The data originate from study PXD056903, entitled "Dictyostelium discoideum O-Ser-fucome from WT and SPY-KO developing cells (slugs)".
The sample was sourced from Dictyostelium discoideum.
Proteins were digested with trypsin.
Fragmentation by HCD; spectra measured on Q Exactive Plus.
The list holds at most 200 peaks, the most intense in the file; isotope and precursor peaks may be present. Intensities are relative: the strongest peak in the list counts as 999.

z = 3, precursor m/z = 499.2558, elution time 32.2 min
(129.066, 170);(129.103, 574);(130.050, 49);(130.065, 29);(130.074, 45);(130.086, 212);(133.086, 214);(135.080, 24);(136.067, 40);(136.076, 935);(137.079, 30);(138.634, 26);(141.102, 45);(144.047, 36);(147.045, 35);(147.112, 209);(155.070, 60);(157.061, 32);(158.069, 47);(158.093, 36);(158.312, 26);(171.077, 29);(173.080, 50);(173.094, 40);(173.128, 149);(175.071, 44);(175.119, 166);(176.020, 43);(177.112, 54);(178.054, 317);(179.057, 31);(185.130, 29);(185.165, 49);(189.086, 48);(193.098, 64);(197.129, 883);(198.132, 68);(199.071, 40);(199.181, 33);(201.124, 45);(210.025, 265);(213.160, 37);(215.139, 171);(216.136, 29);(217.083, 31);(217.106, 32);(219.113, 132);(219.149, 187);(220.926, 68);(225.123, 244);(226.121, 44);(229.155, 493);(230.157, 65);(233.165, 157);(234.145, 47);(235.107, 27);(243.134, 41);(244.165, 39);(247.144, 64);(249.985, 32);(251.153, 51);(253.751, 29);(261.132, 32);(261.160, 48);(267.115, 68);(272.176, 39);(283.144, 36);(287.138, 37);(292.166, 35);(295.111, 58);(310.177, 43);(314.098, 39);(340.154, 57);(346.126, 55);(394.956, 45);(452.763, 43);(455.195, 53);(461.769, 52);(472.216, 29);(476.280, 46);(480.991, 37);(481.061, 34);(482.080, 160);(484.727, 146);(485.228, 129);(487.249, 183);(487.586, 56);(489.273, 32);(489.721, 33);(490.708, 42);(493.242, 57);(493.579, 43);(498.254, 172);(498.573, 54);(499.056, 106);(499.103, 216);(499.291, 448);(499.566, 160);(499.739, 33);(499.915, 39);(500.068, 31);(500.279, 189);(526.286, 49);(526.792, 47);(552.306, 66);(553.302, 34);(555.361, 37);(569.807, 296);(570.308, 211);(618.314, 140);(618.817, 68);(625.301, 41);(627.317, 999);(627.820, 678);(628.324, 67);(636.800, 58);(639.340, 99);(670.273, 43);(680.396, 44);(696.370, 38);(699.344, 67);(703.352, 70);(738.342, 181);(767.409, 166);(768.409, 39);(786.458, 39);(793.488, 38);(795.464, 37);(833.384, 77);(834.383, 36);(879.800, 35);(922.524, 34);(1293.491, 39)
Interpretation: EIDSEEIKELYK (99%)
Chemical formula: C66H106N14O25 | Mass error: +0.1 ppm | Share of listed intensity explained: 38% | Bond coverage: 9 of 11 | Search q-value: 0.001 | Protein match: Uncharacterized protein (DDB_G0279039, Q54XC9) | Precursor neutral mass: 1494.746 Da
Fragment matches:
y_1-H2O 129.103
y_1-NH3 130.086
immonium Y 136.076
immonium Y isotope 137.079
y_1 147.112
a_2 215.139
b_2-H2O 225.123
b_2 243.134
y_2-H2O 292.166
y_2 310.177
b_3-H2O 340.154
SEE internal 346.126
y_7-H2O(2+) 452.763
y_7(2+) 461.769
y_8(2+) 526.286
y_8(2+) isotope 526.792
y_4 552.306
y_9(2+) 569.807
y_9(2+) isotope 570.308
y_10-H2O(2+) 618.314
y_10-H2O(2+) isotope 618.817
y_10(2+) 627.317
y_10(2+) isotope 627.820
y_10(2+) 2nd isotope 628.324
y_5 680.396
y_6 793.488
y_7 922.524